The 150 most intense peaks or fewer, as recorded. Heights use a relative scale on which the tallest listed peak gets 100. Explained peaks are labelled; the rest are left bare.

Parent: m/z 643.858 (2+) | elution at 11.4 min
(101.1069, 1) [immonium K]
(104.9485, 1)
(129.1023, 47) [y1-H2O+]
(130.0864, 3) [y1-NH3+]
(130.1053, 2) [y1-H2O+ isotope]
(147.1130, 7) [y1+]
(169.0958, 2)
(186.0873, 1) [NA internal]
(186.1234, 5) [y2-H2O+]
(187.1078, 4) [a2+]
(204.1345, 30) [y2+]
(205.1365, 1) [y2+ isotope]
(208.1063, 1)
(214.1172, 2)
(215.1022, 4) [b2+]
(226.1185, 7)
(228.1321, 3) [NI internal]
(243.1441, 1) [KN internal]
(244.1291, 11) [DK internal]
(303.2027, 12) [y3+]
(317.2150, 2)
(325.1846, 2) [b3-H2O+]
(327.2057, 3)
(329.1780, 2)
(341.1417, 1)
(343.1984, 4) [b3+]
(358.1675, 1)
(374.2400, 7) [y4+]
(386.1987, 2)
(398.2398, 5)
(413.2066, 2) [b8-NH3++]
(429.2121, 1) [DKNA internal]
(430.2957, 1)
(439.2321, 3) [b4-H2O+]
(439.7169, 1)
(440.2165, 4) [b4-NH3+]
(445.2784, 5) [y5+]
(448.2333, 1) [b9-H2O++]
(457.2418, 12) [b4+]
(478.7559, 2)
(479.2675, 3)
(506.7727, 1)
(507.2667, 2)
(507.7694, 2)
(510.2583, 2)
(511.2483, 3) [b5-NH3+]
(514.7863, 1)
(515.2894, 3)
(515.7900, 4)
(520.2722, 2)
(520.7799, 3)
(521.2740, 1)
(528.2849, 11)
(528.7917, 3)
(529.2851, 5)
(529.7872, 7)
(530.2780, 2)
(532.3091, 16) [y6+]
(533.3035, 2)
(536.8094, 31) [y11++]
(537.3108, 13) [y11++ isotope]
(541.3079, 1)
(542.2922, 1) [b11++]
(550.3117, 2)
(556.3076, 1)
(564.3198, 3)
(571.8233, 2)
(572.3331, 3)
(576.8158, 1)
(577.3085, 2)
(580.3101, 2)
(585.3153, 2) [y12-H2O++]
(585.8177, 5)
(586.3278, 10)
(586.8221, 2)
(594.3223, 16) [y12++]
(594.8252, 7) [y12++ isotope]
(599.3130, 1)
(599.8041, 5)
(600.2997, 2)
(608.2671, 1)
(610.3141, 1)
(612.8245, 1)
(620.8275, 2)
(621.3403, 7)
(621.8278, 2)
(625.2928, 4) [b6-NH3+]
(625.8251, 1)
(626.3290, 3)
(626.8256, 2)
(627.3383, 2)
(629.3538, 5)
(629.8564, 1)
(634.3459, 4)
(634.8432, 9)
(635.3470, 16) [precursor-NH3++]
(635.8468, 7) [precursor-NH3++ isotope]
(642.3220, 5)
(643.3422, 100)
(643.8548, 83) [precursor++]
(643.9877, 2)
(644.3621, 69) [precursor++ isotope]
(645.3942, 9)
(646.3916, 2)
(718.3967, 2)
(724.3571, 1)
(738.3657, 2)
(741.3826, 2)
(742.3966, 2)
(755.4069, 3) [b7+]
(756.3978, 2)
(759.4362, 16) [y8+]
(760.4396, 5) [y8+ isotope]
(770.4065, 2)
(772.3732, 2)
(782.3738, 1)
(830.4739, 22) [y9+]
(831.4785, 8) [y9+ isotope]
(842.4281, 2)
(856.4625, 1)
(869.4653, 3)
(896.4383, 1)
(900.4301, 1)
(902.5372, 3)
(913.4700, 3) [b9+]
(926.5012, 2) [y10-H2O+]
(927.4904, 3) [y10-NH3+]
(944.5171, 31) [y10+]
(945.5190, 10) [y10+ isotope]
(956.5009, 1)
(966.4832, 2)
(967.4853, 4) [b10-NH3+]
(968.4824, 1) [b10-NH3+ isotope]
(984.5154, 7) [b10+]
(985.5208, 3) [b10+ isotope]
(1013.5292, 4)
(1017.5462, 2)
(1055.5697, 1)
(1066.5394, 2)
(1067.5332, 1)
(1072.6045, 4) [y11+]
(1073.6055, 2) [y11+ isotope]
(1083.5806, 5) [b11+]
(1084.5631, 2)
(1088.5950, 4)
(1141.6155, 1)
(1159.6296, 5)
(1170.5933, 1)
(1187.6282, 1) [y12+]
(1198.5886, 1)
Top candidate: VDKNANISAAVGK
Probability: 0.99
Modified residues: none
Chemical formula: C54H95N17O19
Monoisotopic mass: 1285.6990 Da
Cleavages seen: 11 of 12
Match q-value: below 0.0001
Protein: Large ribosomal subunit protein uL1 (rplA, B2UQY5)
Location: 166-178
Taxon: Akkermansia muciniphila
Observed mass: 1285.701 Da
Residues whose order the peaks leave open: N6-I7

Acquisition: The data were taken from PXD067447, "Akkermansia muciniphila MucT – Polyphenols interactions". The sample is from Akkermansia muciniphila ATCC BAA-835. Experimental condition: strain: MucT (ATCC BAA-835); material: cells; medium: basal medium; treatment: vehicle control; time: 12 h. The enzyme used for digestion was trypsin. Fragmentation was carried out by HCD, with Orbitrap Exploris 480 as the instrument.